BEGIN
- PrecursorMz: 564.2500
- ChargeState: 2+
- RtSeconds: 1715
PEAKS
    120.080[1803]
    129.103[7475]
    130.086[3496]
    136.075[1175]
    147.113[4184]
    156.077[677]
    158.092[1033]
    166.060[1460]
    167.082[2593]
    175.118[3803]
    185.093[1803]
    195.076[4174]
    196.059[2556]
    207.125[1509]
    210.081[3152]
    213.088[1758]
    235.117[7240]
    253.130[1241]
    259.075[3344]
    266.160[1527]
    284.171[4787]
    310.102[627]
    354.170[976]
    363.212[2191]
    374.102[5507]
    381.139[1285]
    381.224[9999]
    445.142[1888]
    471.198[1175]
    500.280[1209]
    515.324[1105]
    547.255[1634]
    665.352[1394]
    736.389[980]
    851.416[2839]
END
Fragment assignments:
ion	m/z
y(3)+	381.224
y(1)-H2O+	129.103
internal HP	235.117
b(3)-H2O+	374.102
y(2)+	284.171
y(1)+	147.113
y(1)-NH3+	130.086
b(2)-H2O+	259.075
y(7)+	851.416
y(3)-H2O+	363.212
b(4)-H2O+	445.142
imm F	120.080
b(2)-CH4SO+	213.088
y(2)-H2O+	266.160
internal HP-CO	207.125
y(5)+	665.352
internal DAFH	471.198
y(6)+	736.389
Peptide: EM(ox)DAFHPHK
Estimated confidence: almost certain, 99%
Monoisotopic mass: 1126.4866 Da; Mass error: -1.0 ppm; Matched intensity: 67%; Cleavages seen: 6 of 8; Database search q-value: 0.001; Observed mass: 1126.485 Da

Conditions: The sample was sourced from Rattus norvegicus. The protease here was trypsin. Analysis was carried out on Q Exactive.